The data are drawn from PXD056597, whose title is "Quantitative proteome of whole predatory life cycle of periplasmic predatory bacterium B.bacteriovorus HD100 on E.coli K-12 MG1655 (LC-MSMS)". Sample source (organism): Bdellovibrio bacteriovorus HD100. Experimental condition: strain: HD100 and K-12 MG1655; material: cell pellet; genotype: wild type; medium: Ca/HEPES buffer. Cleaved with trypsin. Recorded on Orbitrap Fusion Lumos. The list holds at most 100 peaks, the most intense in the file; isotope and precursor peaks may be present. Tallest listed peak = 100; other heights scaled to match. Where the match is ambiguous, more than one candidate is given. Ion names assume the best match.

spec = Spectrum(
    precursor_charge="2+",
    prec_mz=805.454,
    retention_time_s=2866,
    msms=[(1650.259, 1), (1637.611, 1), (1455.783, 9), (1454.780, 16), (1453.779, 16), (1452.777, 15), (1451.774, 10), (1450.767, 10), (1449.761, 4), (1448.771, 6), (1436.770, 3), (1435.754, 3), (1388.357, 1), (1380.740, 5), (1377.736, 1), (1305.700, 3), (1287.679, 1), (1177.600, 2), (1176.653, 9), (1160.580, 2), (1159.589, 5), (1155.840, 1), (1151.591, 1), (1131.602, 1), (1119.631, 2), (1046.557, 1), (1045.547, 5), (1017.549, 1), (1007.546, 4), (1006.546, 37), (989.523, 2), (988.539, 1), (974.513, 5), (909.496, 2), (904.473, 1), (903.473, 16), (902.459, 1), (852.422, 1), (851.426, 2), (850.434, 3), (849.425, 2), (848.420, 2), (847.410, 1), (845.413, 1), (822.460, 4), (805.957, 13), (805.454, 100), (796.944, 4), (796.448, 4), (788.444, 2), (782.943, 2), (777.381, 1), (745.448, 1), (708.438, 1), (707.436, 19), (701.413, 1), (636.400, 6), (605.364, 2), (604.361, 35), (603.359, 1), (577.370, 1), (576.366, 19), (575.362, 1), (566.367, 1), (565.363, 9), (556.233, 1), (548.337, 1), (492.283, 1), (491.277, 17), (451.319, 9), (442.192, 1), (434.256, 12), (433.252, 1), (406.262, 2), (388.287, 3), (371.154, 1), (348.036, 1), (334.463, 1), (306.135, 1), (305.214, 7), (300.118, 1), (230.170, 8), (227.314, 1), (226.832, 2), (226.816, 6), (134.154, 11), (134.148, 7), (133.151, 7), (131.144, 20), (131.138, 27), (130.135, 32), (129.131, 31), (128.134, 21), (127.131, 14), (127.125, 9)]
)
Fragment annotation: 805.45 = precursor++ | 1006.55 = y_7 | 604.36 = b_3 | 130.14 = tag reporter | 129.13 = tag reporter | 131.14 = tag reporter | 128.13 = tag reporter | 131.14 = tag reporter | 707.44 = y_4 | 576.37 = a_3 | 491.28 = b_2 | 903.47 = b_6 | 127.13 = tag reporter | 805.96 = precursor++ iso1 | 434.26 = b_1 | 134.15 = tag reporter | 1176.65 = y_9 | 451.32 = y_1 | 565.36 = y_2 | 127.13 = tag reporter | 133.15 = tag reporter | 134.15 = tag reporter | 305.21 = cleaved tag | 636.40 = y_3 | 1045.55 = b_8 | 1159.59 = b_9 | 974.51 = b_7 | 822.46 = y_5 | 1007.55 = y_7 iso1 | 796.45 = precursor-H2O++ | 796.94 = precursor-H2O++ iso1 | 605.36 = b_3 iso1 | 406.26 = a_1 | 989.52 = y_7-NH3 | 788.44 = b_5 | 1119.63 = y_8 | 909.50 = y_6 | 904.47 = b_6 iso1 | 442.19 = int. PSDAA | 708.44 = y_4 iso1 | 300.12 = int. PSD | 566.37 = y_2 iso1 | 1131.60 = a_9 | 701.41 = b_4 | 988.54 = y_7-H2O | 556.23 = int. PSDAAN | 577.37 = a_3 iso1 | 371.15 = int. PSDA | 548.34 = y_2-NH3 | 1046.56 = b_8 iso1 | 492.28 = b_2 iso1 | 1017.55 = a_8
Top hit: [+304.2071]-EGLPSDAANK[+304.2071]
Assignment confidence: 99%
Competing matches: n/a
Share of listed intensity explained: 79%; Cleavages seen: 9 of 9; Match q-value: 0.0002; Precursor neutral mass: 1608.893 Da; Order not fixed by the main ion series: none